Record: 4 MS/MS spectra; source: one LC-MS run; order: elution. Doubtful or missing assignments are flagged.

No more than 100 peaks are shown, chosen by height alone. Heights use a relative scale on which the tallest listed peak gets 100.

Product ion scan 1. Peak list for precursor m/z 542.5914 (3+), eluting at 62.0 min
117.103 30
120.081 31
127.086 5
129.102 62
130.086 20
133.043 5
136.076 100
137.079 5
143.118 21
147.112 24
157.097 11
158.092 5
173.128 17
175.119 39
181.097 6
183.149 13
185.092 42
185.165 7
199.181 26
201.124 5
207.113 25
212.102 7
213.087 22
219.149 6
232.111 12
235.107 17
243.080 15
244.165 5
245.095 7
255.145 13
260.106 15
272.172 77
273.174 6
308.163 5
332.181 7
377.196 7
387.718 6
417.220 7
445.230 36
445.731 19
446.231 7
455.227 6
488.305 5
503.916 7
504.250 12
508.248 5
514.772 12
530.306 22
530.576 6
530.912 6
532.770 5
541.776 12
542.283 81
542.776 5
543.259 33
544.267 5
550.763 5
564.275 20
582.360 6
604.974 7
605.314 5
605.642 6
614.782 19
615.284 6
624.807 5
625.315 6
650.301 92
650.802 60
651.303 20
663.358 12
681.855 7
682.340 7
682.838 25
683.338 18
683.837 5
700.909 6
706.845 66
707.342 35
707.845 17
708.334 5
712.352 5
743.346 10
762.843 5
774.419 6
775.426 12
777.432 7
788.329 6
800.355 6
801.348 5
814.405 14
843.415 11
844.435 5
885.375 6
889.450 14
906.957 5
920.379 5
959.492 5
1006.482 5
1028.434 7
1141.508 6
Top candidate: VC(+57.02)FVNDPRNPYDK at M+2
Match confidence: likely, 70%
Alternative assignments: -
Peak identities: y1 = 147.112, y7 = 889.450, y7^2 = 445.230, y11^2 = 682.838, y12^2 = 762.843, b2 = 260.106, y1-H2O = 129.102, y1-NH3 = 130.086, y4-H2O = 504.250, y9-H2O^2 = 550.763, a2 = 232.111, PRNPYD internal = 743.346, imm. F = 120.081, imm. C(cam) = 133.043, imm. Y = 136.076, imm. Y+i = 137.079, y7^2+i = 445.731, y7^2+2i = 446.231, y11^2+i = 683.338, y11^2+2i = 683.837

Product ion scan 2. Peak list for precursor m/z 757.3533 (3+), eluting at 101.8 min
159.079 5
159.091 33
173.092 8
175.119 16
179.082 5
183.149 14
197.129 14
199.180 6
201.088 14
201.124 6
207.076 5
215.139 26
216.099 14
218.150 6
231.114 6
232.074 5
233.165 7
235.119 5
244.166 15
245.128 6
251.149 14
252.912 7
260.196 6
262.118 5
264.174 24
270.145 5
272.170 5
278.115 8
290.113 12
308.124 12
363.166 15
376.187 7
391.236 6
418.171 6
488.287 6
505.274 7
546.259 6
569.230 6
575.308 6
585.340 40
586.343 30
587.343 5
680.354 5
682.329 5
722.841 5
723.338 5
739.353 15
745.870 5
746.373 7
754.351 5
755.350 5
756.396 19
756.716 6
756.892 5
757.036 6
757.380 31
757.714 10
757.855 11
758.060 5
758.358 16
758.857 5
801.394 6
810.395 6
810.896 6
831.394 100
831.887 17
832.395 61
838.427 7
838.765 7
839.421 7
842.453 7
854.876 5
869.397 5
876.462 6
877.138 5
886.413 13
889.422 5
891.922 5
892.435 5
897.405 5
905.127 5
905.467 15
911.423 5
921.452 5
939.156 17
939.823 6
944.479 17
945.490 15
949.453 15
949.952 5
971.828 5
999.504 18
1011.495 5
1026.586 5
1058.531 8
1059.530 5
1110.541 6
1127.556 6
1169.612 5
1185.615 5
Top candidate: ELEDYEMEGDEKLLDLEAK at M+1
Match confidence: likely, 80%
Alternative assignments: -
Peak identities: y2 = 218.150, y5 = 575.308, y12^2 = 680.354, y13^2 = 745.870, y14^2 = 810.395, y15^2 = 891.922, y16^2 = 949.453, y2-NH3 = 201.124, y14-H2O^2 = 801.394, a2 = 215.139, y13^2+i = 746.373, y14^2+i = 810.896, y16^2+i = 949.952

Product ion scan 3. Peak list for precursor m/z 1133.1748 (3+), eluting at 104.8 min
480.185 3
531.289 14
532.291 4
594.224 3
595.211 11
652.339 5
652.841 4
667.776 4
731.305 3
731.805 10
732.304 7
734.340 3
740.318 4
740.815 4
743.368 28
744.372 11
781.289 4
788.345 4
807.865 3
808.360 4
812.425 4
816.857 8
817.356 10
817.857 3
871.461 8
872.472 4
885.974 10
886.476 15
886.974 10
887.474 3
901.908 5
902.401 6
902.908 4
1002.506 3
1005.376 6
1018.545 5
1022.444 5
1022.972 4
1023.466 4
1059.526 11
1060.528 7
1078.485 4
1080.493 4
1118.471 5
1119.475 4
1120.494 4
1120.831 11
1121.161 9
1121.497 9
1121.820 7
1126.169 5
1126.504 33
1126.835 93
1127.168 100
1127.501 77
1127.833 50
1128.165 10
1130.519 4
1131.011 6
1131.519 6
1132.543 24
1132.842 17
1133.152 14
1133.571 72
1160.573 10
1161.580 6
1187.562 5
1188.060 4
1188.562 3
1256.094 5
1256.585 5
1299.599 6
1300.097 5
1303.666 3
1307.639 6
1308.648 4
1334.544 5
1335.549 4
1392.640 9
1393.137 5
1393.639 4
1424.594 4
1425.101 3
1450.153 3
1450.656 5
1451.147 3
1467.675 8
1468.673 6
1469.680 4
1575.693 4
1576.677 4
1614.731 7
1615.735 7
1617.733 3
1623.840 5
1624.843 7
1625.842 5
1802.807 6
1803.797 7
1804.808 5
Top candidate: QGSSHDWSHITDQ(+0.98)IGMFC(+57.02)FTGMKPDQVER at M+2
Match confidence: likely, 80%
Alternative assignments: QGSSHDWSHITDQIGMFC(+57.02)FTGMKPDQVER at M+3 (unlikely, 10%)
Peak identities for the leading candidate: y4 = 531.289, y6 = 743.368, y7 = 871.461, y8 = 1002.506, y9 = 1059.526, y10 = 1160.573, y11 = 1307.639, y12 = 1467.675, y12^2 = 734.340, y13 = 1614.731, y13^2 = 807.865, y15 = 1802.807, y15^2 = 901.908, y17^2 = 1022.972, y18^2 = 1080.493, y19^2 = 1131.011, y20^2 = 1187.562, y21^2 = 1256.094, y22^2 = 1299.599, y23^2 = 1392.640, y24^2 = 1450.153, b19^2 = 1118.471, b5-NH3 = 480.185, b6-H2O = 594.224, b6-NH3 = 595.211, b7-NH3 = 781.289, b9-NH3 = 1005.376, b12-NH3 = 1334.544, b12-NH3^2 = 667.776, b13-H2O^2 = 731.805, b14-H2O = 1575.693, b14-NH3 = 1576.677, b14-H2O^2 = 788.345, b15-H2O^2 = 816.857, b15-NH3^2 = 817.356, b25-NH3^2 = 1424.594, parent-H2O^3 = 1126.504, parent-NH3^3 = 1126.835, y4+i = 532.291, b13-H2O^2+i = 732.304, y6+i = 744.372, y13^2+i = 808.360, b15-NH3^2+i = 817.857, y7+i = 872.472, y17^2+i = 1023.466, y9+i = 1060.528, parent-NH3^3+i = 1127.168, parent-NH3^3+2i = 1127.501, parent-NH3^3+3i = 1127.833, y19^2+i = 1131.519, y10+i = 1161.580, y20^2+i = 1188.060, y20^2+2i = 1188.562, y22^2+i = 1300.097, y11+i = 1308.648, b12-NH3+i = 1335.549, y23^2+i = 1393.137, y23^2+2i = 1393.639, b25-NH3^2+i = 1425.101, y24^2+i = 1450.656, y24^2+2i = 1451.147, y12+i = 1468.673, y12+2i = 1469.680, y13+i = 1615.735, y15+i = 1803.797, y15+2i = 1804.808

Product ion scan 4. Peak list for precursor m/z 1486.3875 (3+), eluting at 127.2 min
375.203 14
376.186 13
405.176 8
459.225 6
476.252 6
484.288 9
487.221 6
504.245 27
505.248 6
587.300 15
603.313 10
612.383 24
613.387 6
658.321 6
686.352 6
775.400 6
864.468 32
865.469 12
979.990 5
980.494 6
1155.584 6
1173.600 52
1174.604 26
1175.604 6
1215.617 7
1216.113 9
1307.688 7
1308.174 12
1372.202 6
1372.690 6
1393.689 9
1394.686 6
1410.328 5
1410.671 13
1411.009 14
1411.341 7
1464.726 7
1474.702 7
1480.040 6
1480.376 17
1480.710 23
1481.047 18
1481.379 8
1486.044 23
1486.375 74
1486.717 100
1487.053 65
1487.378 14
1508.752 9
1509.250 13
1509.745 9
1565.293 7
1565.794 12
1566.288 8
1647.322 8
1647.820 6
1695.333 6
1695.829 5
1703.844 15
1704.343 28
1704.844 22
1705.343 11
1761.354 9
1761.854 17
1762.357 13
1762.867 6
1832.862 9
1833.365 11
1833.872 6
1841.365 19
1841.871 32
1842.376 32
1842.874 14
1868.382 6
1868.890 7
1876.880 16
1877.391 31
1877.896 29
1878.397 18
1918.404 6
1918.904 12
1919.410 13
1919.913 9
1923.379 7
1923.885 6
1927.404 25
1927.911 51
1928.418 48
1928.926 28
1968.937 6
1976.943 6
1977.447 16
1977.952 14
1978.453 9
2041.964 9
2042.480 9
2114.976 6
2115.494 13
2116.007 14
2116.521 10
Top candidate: VQFEVTAC(+57.02)DNYLC(+57.02)LEALSLRDYFLAAGYPPDHDKHTVK at M+1
Match confidence: confident, 99%
Alternative assignments: -
PTMs: carbamidomethylation on C8 and carbamidomethylation on C13 | Explained intensity: 87% | Cleavages seen: 20 of 37 | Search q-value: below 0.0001 | Residues whose order the peaks leave open: V1-Q2, N10-Y11, C13-L14, A16-L17, S18-D21, Y22-A25, G27-Y28, P29-D31, H32-D33, H35-K38
Peak identities: y4 = 484.288, y5 = 612.383, y7 = 864.468, y10 = 1173.600, y10^2 = 587.300, y12 = 1393.689, y13 = 1464.726, y17^2 = 979.990, y21^2 = 1215.617, y23^2 = 1307.688, y24^2 = 1372.202, y26^2 = 1508.752, y27^2 = 1565.293, y29^2 = 1703.844, y30^2 = 1761.354, y31^2 = 1841.365, y32^2 = 1876.880, y33^2 = 1927.404, y34^2 = 1976.943, y36^2 = 2114.976, b3 = 375.203, b4 = 504.245, b5 = 603.313, b7 = 775.400, y10-H2O = 1155.584, y33-H2O^2 = 1918.404, b4-NH3 = 487.221, b6-H2O = 686.352, a4 = 476.252, parent-H2O^3 = 1480.040, parent-NH3^3 = 1480.376, parent^3 = 1486.044, FEV internal = 376.186, QFE internal = 405.176, b4+i = 505.248, y5+i = 613.387, y7+i = 865.469, y17^2+i = 980.494, y10+i = 1174.604, y10+2i = 1175.604, y21^2+i = 1216.113, y12+i = 1394.686, parent-NH3^3+i = 1480.710, parent-NH3^3+2i = 1481.047, parent-NH3^3+3i = 1481.379, parent^3+i = 1486.375, parent^3+2i = 1486.717, parent^3+3i = 1487.053, y26^2+i = 1509.250, y26^2+2i = 1509.745, y27^2+i = 1565.794, y27^2+2i = 1566.288, y29^2+i = 1704.343, y29^2+2i = 1704.844, y29^2+3i = 1705.343, y30^2+i = 1761.854, y30^2+2i = 1762.357, y30^2+3i = 1762.867, y31^2+i = 1841.871, y31^2+2i = 1842.376, y31^2+3i = 1842.874, y32^2+i = 1877.391, y32^2+2i = 1877.896, y32^2+3i = 1878.397, y33-H2O^2+i = 1918.904, y33-H2O^2+2i = 1919.410, y33-H2O^2+3i = 1919.913, y33^2+i = 1927.911, y33^2+2i = 1928.418, y33^2+3i = 1928.926, y34^2+i = 1977.447, y34^2+2i = 1977.952, y34^2+3i = 1978.453, y36^2+i = 2115.494, y36^2+2i = 2116.007, y36^2+3i = 2116.521

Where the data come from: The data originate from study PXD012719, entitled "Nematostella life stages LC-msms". Species: Nematostella vectensis. The digestion used trypsin. The peptide ions were fragmented by HCD; the mass spectrometer was Q Exactive.